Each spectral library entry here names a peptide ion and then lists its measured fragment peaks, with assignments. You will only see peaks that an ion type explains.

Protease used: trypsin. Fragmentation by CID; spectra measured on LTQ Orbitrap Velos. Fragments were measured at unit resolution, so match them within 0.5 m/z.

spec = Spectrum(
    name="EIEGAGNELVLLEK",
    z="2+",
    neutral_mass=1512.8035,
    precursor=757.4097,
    msms={258.06: (0.04, "y2-H2O"), 276.07: (0.08, "y2"), 389.21: (0.17, "y3"), 411.17: (0.12, "b4-H2O"), 482.16: (0.11, "b5-H2O"), 500.29: (0.06, "b5"), 502.33: (0.49, "y4"), 503.32: (0.06, "y4 isotope"), 539.24: (0.05, "b6-H2O"), 571.90: (0.05, "y11²⁺"), 601.42: (0.21, "y5"), 636.43: (0.47, "y12²⁺"), 653.34: (0.08, "b7-H2O"), 714.37: (0.20, "y6"), 782.31: (0.13, "b8-H2O"), 843.51: (0.18, "y7"), 913.43: (0.04, "b9"), 957.57: (0.18, "y8"), 958.55: (0.06, "y8 isotope"), 994.47: (0.14, "b10-H2O"), 997.57: (0.08, "y9-NH3"), 1012.42: (0.13, "b10"), 1013.56: (0.06, "b10 isotope"), 1014.61: (1.00, "y9"), 1015.56: (0.27, "y9 isotope"), 1085.64: (0.12, "y10"), 1107.59: (0.08, "b11-H2O"), 1125.55: (0.10, "b11"), 1142.61: (0.35, "y11"), 1143.60: (0.10, "y11 isotope"), 1238.65: (0.08, "b12"), 1271.63: (0.18, "y12"), 1272.70: (0.06, "y12 isotope")}
)
Match confidence: very high, 99%